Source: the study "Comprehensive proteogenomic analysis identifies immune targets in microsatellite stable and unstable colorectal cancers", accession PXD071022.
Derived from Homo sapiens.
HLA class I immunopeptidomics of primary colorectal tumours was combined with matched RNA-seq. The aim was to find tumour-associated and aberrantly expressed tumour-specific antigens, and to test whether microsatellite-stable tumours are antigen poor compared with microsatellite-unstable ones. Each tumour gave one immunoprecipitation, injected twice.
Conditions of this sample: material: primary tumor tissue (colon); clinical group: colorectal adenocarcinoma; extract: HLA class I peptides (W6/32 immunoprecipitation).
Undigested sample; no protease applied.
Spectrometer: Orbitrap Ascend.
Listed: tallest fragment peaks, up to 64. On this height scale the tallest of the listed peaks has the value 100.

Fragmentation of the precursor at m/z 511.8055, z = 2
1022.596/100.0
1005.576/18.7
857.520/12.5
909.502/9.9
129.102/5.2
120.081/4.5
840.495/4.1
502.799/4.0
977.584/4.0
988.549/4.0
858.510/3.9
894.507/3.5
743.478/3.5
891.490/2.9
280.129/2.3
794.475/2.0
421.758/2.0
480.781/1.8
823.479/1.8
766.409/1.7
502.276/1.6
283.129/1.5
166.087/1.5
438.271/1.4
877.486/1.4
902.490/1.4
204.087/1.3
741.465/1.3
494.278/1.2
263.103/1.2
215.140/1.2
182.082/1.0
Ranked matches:
1. KKKSTGLNF (prob. 99%)
Modifications: none; Elemental formula: C46H79N13O13; Monoisotopic mass: 1021.5920 Da; Mass error: +4.3 ppm; Intensity explained: 67%; Cleavages seen: 4 of 8; Source protein: Histone PARylation factor 1 (HPF1, Q9NWY4); Position in protein: 94-102; Residues whose order the peaks leave open: K3-L7
Fragment matches:
mz,ion
166.087,y1
280.129,y2
766.409,y7
894.507,y8
743.478,b7
857.520,b8
263.103,y2-NH3
877.486,y8-NH3
840.495,b8-NH3
502.799,prec-H2O²⁺
1022.596,prec
120.081,imm F